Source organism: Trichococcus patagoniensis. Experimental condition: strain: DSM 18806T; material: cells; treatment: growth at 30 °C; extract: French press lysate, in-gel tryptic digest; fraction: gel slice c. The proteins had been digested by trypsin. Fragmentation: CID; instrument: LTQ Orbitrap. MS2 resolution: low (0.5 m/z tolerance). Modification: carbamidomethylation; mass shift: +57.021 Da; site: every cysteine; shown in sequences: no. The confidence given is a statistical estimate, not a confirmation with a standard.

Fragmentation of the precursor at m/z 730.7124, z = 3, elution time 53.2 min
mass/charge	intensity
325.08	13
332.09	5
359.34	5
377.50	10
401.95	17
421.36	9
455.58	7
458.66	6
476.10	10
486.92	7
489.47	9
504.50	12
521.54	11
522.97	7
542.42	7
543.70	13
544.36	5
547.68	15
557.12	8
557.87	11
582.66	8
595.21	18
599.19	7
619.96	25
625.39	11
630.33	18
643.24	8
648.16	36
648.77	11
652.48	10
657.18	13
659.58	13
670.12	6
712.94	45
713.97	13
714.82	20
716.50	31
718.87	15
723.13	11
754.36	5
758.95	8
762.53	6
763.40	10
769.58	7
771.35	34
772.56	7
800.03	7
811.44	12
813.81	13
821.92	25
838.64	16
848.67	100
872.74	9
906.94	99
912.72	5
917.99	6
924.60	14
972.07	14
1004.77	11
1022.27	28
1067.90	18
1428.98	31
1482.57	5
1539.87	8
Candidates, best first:
1. TETAQDIIDVDEVITAVETK (highly likely, 90%)
Modifications: none
Calculated mass: 2189.0951 Da
Precursor mass error: +9.3 ppm
Bonds covered: 4 of 19
Source protein: Citrate lyase subunit beta (C8U37_103109, A0A2T5IPH3)
Position in protein: 95-114
Order not shown by the fragments: T1-T3, A4-I7, I8-I14, T15-A16, V17-K20
Marked peaks: 648.16 y6; 716.50 y13²⁺; 630.33 y6-H2O; 543.70 b10²⁺ or y10-H2O²⁺; 476.10 y4; 332.09 b3; 359.34 y3-H2O